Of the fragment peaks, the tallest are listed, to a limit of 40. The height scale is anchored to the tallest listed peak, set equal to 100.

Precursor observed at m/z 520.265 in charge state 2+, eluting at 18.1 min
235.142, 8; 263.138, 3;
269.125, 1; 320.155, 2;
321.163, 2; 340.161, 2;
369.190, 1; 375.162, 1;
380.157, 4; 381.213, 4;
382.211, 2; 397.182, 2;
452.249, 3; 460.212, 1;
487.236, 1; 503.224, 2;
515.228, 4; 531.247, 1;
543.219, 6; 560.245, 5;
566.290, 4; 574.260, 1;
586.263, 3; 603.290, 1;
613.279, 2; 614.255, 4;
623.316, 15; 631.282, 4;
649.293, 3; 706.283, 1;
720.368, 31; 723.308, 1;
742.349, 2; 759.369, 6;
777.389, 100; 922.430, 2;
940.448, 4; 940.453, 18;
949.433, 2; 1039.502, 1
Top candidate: VYGPGNAYAK
Probability correct: 99%
Molecular formula: C48H70N12O14; Intensity explained: 74%; Bond coverage: 7 of 9; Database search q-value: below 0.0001; Protein's organism: Flavobacterium johnsoniae; Observed mass: 1038.515 Da; Order not shown by the fragments: Y8-K10
Peak annotations:
* 381.213 = y_3
* 452.249 = y_4
* 566.290 = y_5
* 623.316 = y_6
* 720.368 = y_7
* 777.389 = y_8
* 940.453 = y_9
* 263.138 = b_2
* 235.142 = a_2
* 269.125 = int(PGN)
* 340.161 = int(PGNA)
* 503.224 = int(PGNAY)
* 574.260 = int(PGNAYA)

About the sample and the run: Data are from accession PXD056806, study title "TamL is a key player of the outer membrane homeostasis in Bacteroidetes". The material is from Flavobacterium johnsoniae. Conditions of this sample: medium: CYE medium. The digest was prepared with trypsin. The experiment used timsTOF Pro as its mass spectrometer.